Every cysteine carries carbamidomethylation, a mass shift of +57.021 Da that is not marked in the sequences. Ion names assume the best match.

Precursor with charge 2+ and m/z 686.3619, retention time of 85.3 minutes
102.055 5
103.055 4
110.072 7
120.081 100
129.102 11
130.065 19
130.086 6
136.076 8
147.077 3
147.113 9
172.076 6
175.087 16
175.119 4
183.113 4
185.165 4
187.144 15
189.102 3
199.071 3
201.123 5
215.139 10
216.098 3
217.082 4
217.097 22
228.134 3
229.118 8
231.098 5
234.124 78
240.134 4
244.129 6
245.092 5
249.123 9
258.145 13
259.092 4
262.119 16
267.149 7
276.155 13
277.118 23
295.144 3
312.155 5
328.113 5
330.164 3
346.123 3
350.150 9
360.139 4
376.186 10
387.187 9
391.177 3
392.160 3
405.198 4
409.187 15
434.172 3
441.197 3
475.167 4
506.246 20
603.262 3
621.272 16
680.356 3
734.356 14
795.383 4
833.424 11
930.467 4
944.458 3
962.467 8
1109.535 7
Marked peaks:
m/z 187.144: a2
m/z 129.102: y1-18
m/z 833.424: y7
m/z 215.139: b2
m/z 147.113: y1
m/z 244.129: y2-18
m/z 130.086: y1-17
m/z 930.467: y8
ID: TILNPINAWSDK (weak, 50%)

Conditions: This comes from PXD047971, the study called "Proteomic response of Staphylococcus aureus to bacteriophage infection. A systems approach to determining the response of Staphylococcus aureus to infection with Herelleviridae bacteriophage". Derived from Staphylococcus aureus. The sample: strain: SA191REV (sequence type 239); material: cells; medium: LB. The enzyme used for digestion was trypsin. Run on Q Exactive HF.